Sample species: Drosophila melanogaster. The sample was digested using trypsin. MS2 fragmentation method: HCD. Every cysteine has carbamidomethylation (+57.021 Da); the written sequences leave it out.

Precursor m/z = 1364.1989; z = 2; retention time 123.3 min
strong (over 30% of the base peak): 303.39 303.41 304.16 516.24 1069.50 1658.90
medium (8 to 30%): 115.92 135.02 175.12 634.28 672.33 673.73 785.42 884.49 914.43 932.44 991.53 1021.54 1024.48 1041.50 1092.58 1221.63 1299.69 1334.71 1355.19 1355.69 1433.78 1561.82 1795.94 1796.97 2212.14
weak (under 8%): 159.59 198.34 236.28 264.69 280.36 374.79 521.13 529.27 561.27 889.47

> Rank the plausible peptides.
EIEDFLNAHPQVIEAHVIGVPDER
Confidence in the match: near certain

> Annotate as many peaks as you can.
1658.90 y15 | 304.16 y2 | 516.24 y4 | 1069.50 b9 | 672.33 y6 | 932.44 b8 | 1355.69 precursor-NH3++ | 785.42 y7 | 1334.71 y12 | 175.12 y1 | 1795.94 y16 | 1092.58 y10 | 1221.63 y11 | 914.43 b8-H2O | 1021.54 y9 | 1355.19 precursor-H2O++ | 2212.14 b20 | 634.28 b5 | 1041.50 a9 | 1433.78 y13 | 884.49 y8 | 889.47 y16-H2O++

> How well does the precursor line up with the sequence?
Against the calculated m/z of 1364.1905, the error is +6.2 ppm.

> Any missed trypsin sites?
There are none.